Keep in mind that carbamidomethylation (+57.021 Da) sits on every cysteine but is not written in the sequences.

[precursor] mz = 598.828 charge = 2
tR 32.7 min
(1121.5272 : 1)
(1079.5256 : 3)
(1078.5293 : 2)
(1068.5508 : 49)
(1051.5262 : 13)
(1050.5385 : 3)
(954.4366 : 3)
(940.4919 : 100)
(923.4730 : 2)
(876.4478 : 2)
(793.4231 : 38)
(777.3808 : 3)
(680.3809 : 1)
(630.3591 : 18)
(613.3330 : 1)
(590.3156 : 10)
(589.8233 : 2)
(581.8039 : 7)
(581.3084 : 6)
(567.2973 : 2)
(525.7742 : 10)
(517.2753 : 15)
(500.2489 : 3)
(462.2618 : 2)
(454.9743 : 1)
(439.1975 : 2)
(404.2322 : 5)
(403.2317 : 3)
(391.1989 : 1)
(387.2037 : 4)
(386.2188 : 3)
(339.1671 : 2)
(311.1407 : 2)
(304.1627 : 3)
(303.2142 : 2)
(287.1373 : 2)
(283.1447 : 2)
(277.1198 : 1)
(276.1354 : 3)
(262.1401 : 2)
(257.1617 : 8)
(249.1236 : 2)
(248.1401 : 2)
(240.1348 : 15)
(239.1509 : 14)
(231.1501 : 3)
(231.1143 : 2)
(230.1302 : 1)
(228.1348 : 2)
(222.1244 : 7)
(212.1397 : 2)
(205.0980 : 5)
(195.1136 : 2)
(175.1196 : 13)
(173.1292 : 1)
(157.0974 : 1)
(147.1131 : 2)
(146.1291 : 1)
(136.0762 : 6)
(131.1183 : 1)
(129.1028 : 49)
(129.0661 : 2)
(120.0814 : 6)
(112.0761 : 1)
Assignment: KQFYINVER
Est. probability: 0.99
PTMs: none
Share of listed intensity explained: 75%
Cleavages seen: 8 of 8
From protein: Eukaryotic initiation factor 4A-II (EIF4A2, Q14240)
Species: Homo sapiens
Observed mass: 1195.641 Da
Residues the ladder does not order: none
What each peak is: y7+ = 940.49 | y8+ = 1068.55 | y6+ = 793.42 | y5+ = 630.36 | b2-NH3+ = 240.13 | y4+ = 517.28 | b2-H2O+ = 239.15 | y1+ = 175.12 | y8-NH3+ = 1051.53 | p-NH3++ = 590.32 | y8-H2O++ = 525.77 | b2+ = 257.16 | immonium F = 120.08 | immonium Y = 136.08 | b3+ = 404.23 | b3-NH3+ = 387.20 | y4-NH3+ = 500.25 | QF internal = 276.14 | b3-H2O+ = 386.22 | y3+ = 403.23 | y2+ = 304.16 | y8-H2O+ = 1050.54 | QFY internal = 439.20 | IN internal = 228.13 | QF-CO internal = 248.14 | FY internal = 311.14 | y2-NH3+ = 287.14 | p-H2O++ = 589.82 | FY-CO internal = 283.14 | b4+ = 567.30 | y7-NH3+ = 923.47 | y5-NH3+ = 613.33 | YIN internal = 391.20 | b5+ = 680.38

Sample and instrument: The biological source of the sample is Homo sapiens. The data were collected using HCD fragmentation.